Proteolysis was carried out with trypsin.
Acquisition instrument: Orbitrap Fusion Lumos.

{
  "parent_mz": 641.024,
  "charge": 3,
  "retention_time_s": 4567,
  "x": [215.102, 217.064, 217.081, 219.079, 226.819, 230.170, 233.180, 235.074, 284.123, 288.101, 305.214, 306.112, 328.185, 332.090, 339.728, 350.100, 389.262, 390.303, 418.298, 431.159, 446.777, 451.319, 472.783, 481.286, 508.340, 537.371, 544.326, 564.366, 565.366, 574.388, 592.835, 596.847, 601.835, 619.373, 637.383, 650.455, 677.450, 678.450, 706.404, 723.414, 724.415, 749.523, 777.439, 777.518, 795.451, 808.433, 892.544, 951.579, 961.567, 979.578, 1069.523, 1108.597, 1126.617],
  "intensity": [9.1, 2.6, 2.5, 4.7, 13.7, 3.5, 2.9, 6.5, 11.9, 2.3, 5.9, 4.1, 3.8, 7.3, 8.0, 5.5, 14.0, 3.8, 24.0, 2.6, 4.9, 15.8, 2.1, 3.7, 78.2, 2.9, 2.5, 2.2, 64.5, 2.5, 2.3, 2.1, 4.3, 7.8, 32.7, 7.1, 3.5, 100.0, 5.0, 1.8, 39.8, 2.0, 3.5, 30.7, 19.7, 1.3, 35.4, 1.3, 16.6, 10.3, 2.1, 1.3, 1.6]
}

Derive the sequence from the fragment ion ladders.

The precursor's neutral mass is 1920.050 Da, given m/z 641.024 and charge 3+.

In the y series, reading runs from the C-terminus and begins at water plus a proton (19.018):
y1 451.319: +432.301 = K(+304.21)
y2 508.340: +57.021 = G
y3 637.383: +129.043 = E
y4 724.415: +87.032 = S
y5 795.451: +71.036 = A
Last y ion to MH+: 1125.61 = an unresolved gap

b series, read from the N-terminus, starting from a proton (1.007):
b1 418.298: +417.291 = L/I with the terminal +304.21
b2 565.366: +147.068 = F
b3 678.450: +113.084 = L/I
b4 777.518: +99.068 = V
b5 892.544: +115.026 = D
b6 979.578: +87.034 = S
b7 1126.617: +147.039 = M(+15.99)

The assignment is (+304.21)-LFIVDSM(+15.99)ASEGK(+304.21), and calculation gives its mass as 1920.052 Da. The ladders do not distinguish L from I.

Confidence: almost certain, 99%
Peak labels:
y1	451.319
y2	508.340
y3	637.383
y4	724.415
y5	795.451
b1	418.298
b2	565.366
b3	678.450
b4	777.518
b5	892.544
b6	979.578
b7	1126.617
y3-H2O	619.373
y4-H2O	706.404
y5-H2O	777.439
b6-H2O	961.567
b7-H2O	1108.597
a1	390.303
a2	537.371
a3	650.455
a4	749.523
a6	951.579
VD internal	215.102
SM(+15.99)-H2O internal	217.064
SE internal	217.081
M(+15.99)A internal	219.079
SM(+15.99) internal	235.074
SM(+15.99)A-H2O internal	288.101
SM(+15.99)A internal	306.112
IVD internal	328.185
DSM(+15.99)-H2O internal	332.090
DSM(+15.99) internal	350.100
tag ion	305.214